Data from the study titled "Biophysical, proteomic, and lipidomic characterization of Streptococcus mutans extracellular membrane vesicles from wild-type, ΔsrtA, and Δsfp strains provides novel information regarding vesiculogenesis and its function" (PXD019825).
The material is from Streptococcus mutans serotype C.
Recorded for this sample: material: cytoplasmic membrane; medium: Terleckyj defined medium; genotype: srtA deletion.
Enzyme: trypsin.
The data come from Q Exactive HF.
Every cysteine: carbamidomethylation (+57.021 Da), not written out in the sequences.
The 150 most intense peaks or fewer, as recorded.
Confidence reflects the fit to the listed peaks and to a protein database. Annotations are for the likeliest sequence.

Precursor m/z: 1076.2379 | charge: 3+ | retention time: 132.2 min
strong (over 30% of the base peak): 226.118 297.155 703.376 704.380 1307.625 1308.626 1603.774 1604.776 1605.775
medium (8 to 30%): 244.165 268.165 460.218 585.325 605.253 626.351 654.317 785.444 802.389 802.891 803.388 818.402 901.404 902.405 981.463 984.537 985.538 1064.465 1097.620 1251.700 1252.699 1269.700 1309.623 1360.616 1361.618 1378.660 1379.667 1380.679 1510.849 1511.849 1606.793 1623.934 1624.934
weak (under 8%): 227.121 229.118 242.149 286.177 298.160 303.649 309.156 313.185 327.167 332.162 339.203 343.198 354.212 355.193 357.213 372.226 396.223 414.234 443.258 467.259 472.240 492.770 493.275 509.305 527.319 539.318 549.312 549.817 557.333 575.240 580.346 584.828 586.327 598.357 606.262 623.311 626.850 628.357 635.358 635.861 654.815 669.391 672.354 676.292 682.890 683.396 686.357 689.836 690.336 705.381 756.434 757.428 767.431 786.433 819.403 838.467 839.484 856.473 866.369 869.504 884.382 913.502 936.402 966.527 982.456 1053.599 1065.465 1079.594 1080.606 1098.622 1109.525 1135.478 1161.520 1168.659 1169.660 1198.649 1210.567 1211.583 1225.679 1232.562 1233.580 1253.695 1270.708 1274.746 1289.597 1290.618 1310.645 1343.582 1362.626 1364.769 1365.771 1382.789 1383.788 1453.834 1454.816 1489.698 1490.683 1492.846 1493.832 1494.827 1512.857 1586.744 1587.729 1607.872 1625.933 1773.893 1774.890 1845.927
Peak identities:
y2 +PK 244.165
y3 +Q 372.226
y4 +A 443.258
y6 +PY 703.376
y7 +D 818.402
y8 +Y 981.463
y9 +Q 1109.525
y10 +T 1210.567
y11 +P 1307.625
y11(2+) 654.317
y12 +A 1378.660
y12(2+) 689.836
y14 +PQ 1603.774
y14(2+) 802.389
y16 +GI 1773.893
b2 +DL 229.118
b3 +K 357.213
b4 +D 472.240
b5 +L 585.325
b6 +S 672.354
b7 +I 785.444
b8 +A 856.473
b9 +Q 984.537
b9(2+) 492.770
b10 +L 1097.620
b10(2+) 549.312
b11 +A 1168.659
b11(2+) 584.828
b12 +T 1269.700
b12(2+) 635.358
b13 +L 1382.789
b14 +A 1453.834
b15 +G 1510.849
b16 +I 1623.934
y3-H2O 354.212
y3-NH3 355.193
y6-NH3 686.357
y13-NH3 1489.698
y14-NH3 1586.744
b3-H2O 339.203
b7-H2O 767.431
b8-H2O 838.467
b9-H2O 966.527
b12-H2O 1251.700
b12-H2O(2+) 626.351
b13-H2O 1364.769
b13-H2O(2+) 682.890
b15-H2O 1492.846
a5 557.333
internal PQ 226.118
internal QL 242.149
internal GIP 268.165
internal LAT 286.177
internal PQA 297.155
internal PTQ-H2O 309.156
internal IAQ 313.185
internal PTQ 327.167
internal PYA 332.162
internal TLAG 343.198
internal GIPQ 396.223
internal QLAT 414.234
internal PYAQ 460.218
internal PTQYD 605.253
internal PQAPTQ 623.311
internal PQ iso1 227.121
internal PQA iso1 298.160
b9(2+) iso1 493.275
b10(2+) iso1 549.817
b5 iso1 586.327
internal PTQYD iso1 606.262
b12-H2O(2+) iso1 626.850
b12(2+) iso1 635.861
y11(2+) iso1 654.815
b13-H2O(2+) iso1 683.396
y12(2+) iso1 690.336
y6 iso1 704.380
y6 iso2 705.381
y14(2+) iso1 802.891
y14(2+) iso2 803.388
y7 iso1 819.403
b9 iso1 985.538
b10 iso1 1098.622
b11 iso1 1169.660
b12-H2O iso1 1252.699
b12-H2O iso2 1253.695
b12 iso1 1270.708
y11 iso1 1308.626
y11 iso2 1309.623
b13-H2O iso1 1365.771
y12 iso1 1379.667
y12 iso2 1380.679
b13 iso1 1383.788
b15 iso1 1511.849
b15 iso2 1512.857
y14 iso1 1604.776
y14 iso2 1605.775
b16 iso1 1624.934
b16 iso2 1625.933
y16 iso1 1774.890
Proposed sequence: DLKDLSIAQLATLAGIPQAPTQYDPYAQPK
Assignment confidence: firm
Runners-up: none
Modifications: none
Formula: C146H232N36O46
Matched intensity: 83%
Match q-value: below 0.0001
Taxon: Streptococcus mutans
Measured neutral mass: 3225.692 Da